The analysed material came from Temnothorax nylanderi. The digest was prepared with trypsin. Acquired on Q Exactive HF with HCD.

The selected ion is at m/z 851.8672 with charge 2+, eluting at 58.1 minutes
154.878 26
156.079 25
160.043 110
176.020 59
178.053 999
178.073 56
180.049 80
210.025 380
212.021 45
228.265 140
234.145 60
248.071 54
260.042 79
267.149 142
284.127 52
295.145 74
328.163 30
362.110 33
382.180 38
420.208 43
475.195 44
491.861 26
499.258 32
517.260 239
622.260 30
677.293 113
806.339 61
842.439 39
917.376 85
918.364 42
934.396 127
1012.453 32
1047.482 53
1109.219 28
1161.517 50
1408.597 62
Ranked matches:
  FFSC[Carbamidomethyl]NIQEC[Carbamidomethyl]PGESK (confidence 99%)
Modified residues: carbamidomethylation on C4 and carbamidomethylation on C9; Precursor error: +4.2 ppm; Bonds covered: 10 of 13; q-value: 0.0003; Precursor neutral mass: 1701.720 Da; Order not fixed by the main ion series: G11-E12, S13-K14
Peaks accounted for:
y2	234.145
a2	267.149
int. PGE	284.127
b2	295.145
b3	382.180
y4	420.208
int. SC[Carbamidomethyl]NI	475.195
y5-H2O	499.258
y5	517.260
y6	677.293
y7	806.339
y8-NH3	917.376
y8	934.396
y9	1047.482
y10	1161.517
y12	1408.597